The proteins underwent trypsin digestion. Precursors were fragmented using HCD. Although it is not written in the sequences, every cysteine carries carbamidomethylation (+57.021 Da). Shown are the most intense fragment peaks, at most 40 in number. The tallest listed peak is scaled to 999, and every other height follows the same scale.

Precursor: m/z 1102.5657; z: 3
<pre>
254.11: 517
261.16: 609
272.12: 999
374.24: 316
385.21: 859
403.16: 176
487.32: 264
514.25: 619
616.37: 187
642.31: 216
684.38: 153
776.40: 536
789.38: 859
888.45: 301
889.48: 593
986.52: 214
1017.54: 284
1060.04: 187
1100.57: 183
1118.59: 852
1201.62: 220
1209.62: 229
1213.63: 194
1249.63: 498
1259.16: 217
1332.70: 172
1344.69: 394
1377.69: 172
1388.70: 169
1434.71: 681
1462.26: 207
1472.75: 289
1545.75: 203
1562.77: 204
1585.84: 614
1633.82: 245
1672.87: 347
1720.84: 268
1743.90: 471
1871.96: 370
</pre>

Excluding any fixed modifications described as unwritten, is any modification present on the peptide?
Yes, specifically acetylation on the N-terminus.

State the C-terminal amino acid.
It is lysine (K).

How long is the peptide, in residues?
Its length is 29 residues.

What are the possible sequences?
[Acetyl]-ASALEQFVNSVRQLSAQGQMTQLCELINK [90%]

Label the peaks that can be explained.
261.16 [y2] | 374.24 [y3] | 487.32 [y4] | 616.37 [y5] | 776.40 [y6] | 889.48 [y7] | 1017.54 [y8] | 1118.59 [y9] | 1249.63 [y10] | 1377.69 [y11] | 1434.71 [y12] | 1562.77 [y13] | 1633.82 [y14] | 1720.84 [y15] | 1209.62 [y21++] | 1259.16 [y22++] | 272.12 [b3] | 385.21 [b4] | 514.25 [b5] | 642.31 [b6] | 789.38 [b7] | 888.45 [b8] | 1344.69 [b12] | 1472.75 [b13] | 1585.84 [b14] | 1672.87 [b15] | 1743.90 [b16] | 1871.96 [b17] | 1545.75 [y13-NH3] | 254.11 [b3-H2O] | 403.16 [LCE internal]

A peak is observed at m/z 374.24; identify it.
Ion y3 is the peak at m/z 374.24: the last 3 residues (INK), charge 1+.

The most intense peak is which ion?
Peak m/z 272.12 -> b3: the first 3 residues (ASA), charge 1+.

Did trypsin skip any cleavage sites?
Missed cleavages: 1; C-terminal to R12.